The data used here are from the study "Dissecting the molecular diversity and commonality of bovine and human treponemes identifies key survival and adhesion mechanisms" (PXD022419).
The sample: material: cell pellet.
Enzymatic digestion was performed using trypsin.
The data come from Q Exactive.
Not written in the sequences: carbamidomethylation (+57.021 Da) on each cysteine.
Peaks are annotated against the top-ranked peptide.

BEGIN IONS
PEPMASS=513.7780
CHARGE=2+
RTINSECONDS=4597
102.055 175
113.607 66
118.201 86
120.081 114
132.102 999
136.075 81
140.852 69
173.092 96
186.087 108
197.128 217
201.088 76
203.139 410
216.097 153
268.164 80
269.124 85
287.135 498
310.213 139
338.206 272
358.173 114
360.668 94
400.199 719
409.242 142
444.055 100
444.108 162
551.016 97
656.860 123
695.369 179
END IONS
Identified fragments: 102.06 [immonium E], 132.10 [y1], 173.09 [AT internal], 186.09 [NA internal], 197.13 [a2], 201.09 [AE internal], 203.14 [y2], 216.10 [TN internal], 269.12 [ATN-H2O internal], 287.14 [ATN internal], 310.21 [a3], 338.21 [b3], 358.17 [ATNA internal], 409.24 [b4], 695.37 [b7]
ID: [Gln->pyro-Glu]-QIIATNAEAL
Assignment confidence: 99%
Other possibilities: none found
Calculated mass: 1025.5393 Da
Matched intensity: 67%
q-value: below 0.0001